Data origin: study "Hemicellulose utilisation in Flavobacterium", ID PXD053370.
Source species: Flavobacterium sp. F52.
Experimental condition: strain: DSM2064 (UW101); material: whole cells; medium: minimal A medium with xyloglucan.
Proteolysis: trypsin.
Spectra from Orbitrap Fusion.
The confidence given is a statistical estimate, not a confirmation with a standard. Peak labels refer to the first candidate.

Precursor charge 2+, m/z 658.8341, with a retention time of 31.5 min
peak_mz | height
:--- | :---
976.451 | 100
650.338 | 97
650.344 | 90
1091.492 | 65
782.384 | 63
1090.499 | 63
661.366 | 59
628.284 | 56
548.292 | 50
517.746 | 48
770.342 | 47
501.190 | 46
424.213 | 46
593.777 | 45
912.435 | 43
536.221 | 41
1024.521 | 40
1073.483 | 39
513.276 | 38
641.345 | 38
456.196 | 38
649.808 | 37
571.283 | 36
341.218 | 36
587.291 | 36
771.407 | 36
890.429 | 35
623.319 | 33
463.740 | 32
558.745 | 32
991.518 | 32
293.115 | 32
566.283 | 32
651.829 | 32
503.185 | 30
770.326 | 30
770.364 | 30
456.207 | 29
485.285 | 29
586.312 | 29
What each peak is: [(424.213, "y3"), (571.283, "y4"), (976.451, "y8"), (1090.499, "y9"), (341.218, "b3"), (1073.483, "y9-NH3"), (593.777, "y10-NH3 2+")]
Ranking:
1. ILNSGNFFYNK (highly likely)
PTMs: none
Elemental formula: C62H89N15O17
Calculated monoisotopic mass: 1315.6561 Da
Share of listed intensity explained: 21%
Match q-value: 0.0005
Protein match: Histidine--tRNA ligase (hisS, A0AAC9D0Y0)
Residues: 67-77